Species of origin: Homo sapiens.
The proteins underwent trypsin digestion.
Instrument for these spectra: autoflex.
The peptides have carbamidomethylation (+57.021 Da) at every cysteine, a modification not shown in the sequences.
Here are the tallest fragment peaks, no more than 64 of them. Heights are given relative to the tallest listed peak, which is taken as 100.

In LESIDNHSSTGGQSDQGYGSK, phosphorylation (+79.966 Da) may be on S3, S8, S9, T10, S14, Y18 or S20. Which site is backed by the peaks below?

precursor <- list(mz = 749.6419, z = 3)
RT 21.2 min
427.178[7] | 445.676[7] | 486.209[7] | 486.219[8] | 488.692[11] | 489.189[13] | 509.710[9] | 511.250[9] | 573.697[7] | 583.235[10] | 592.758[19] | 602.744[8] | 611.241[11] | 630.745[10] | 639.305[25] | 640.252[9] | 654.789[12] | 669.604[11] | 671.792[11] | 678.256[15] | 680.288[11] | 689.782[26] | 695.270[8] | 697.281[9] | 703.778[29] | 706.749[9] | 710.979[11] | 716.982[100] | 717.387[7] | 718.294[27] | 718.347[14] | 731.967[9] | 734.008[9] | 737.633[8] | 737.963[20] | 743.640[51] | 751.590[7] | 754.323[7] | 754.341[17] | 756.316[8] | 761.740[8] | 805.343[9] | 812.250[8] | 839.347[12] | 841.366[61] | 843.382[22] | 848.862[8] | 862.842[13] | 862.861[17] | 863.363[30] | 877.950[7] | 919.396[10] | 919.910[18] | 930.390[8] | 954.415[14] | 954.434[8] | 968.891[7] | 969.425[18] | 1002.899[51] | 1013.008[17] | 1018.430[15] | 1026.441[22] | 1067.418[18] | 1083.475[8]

The peptide is LES[Phospho]IDNHSSTGGQSDQGYGSK, with the modification on S3. y16++ at 805.343, y17++ at 862.861 and y18++ at 919.396 will fit S3 but will not fit S8. S3 fits b8++ at 488.692, y17++ at 862.861 and y18++ at 919.396; the alternative, S9, fails to. A modification at S3 accounts for b8++ at 488.692, y12++ at 592.758 and y17++ at 862.861, whereas one at T10 does not.

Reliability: probable
Annotation: 488.692 b8++; 489.189 b8++ isotope; 511.250 y5+; 592.758 y12++; 611.241 b11++; 630.745 b12-H2O++; 639.305 y6+; 654.789 b13-H3PO4++; 695.270 b13-NH3++; 703.778 b13++; 716.982 precursor-H3PO4+++; 743.640 precursor-H2O+++; 754.341 y7+; 805.343 y16++; 841.366 y8+; 862.861 y17++; 863.363 y17++ isotope; 919.396 y18++; 969.425 y9+; 1002.899 y19++; 1018.430 y20-H3PO4++; 1026.441 y10+; 1067.418 y20++; 1083.475 y11+